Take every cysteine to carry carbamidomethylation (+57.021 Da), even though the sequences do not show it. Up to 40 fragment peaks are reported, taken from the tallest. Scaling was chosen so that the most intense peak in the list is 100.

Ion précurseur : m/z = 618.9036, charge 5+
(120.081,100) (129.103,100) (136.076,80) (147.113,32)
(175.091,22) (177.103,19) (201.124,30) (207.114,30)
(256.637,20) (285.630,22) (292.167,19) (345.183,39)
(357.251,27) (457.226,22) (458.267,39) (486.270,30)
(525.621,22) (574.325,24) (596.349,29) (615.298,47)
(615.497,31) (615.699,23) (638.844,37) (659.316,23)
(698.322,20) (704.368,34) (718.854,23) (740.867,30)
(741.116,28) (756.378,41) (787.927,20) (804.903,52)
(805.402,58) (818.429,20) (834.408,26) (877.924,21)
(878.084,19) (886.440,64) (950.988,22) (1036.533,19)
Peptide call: MAQKMSFGFYKYSNMEFVRMKGPQGK
Probability: 90%
Competing matches: none
Calculated mass: 3089.4748 Da
Intensity explained: 63%
Bond coverage: 11 of 25
Protein: Uncharacterized protein KIAA0930 (KIAA0930, Q6ICG6)
Location: 226-251
Organism: Homo sapiens
Measured neutral mass: 3089.482 Da
Order not fixed by the main ion series: M1-K4, G8-K11, S13-N14, F17-K21, G22-G25
Peak annotations: immonium F = 120.081, y1-H2O = 129.103, immonium Y = 136.076, y1 = 147.113, a2 = 175.091, int. YK = 292.167, y5 = 486.270, y10++ = 574.325, precursor-H2O^5 = 615.298, precursor-NH3^5 = 615.497, precursor-NH3^5 isotope = 615.699, y11++ = 638.844, y12++ = 704.368, y19+++ = 756.378, y14++ = 804.903, y20+++ = 805.402, y21+++ = 834.408, y15-NH3++ = 877.924, y22+++ = 878.084, y15++ = 886.440

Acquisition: The sample under study is from Homo sapiens. The protein sample was treated with trypsin for digestion. Fragmentation used: HCD.